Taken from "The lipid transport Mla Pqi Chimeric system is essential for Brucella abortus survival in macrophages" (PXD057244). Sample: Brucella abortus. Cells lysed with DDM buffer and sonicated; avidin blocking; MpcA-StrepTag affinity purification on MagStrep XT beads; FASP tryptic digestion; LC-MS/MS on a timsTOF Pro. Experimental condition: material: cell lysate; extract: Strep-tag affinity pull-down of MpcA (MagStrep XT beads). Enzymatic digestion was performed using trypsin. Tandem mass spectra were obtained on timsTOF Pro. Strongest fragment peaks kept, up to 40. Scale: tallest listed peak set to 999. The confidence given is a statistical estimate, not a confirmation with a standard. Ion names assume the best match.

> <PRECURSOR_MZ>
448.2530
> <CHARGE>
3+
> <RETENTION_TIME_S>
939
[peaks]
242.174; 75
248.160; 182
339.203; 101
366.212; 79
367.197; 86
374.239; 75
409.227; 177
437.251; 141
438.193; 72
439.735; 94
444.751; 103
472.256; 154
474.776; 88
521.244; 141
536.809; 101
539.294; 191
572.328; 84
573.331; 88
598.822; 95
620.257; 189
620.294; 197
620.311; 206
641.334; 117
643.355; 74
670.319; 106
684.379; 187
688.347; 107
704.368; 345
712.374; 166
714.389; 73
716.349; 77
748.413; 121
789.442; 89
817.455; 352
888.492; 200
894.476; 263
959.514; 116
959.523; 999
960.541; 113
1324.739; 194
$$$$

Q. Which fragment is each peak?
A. 248.16 [y2], 704.37 [y6], 817.46 [y7], 409.23 [y7++], 888.49 [y8], 444.75 [y8++], 959.52 [y9], 536.81 [y10++], 572.33 [y11++], 598.82 [b12++], 366.21 [b4-H2O], 367.20 [b4-NH3], 437.25 [b5-H2O], 474.78 [b10-H2O++], 539.29 [b11-H2O++]

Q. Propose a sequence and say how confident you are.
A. QAAIAAINRGETK
Reliability: 0.99

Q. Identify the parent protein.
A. Aminotransferase (aspC, Q57C18), residues 51 to 63.

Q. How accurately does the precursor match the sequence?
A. The calculated m/z is 448.2528, so the error is +0.5 ppm.

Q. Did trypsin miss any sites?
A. Yes: after R9 (1 in all).

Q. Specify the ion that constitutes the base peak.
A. At m/z 959.523 the ion is y9, which denotes the last 9 residues (AAINRGETK), charge 1+.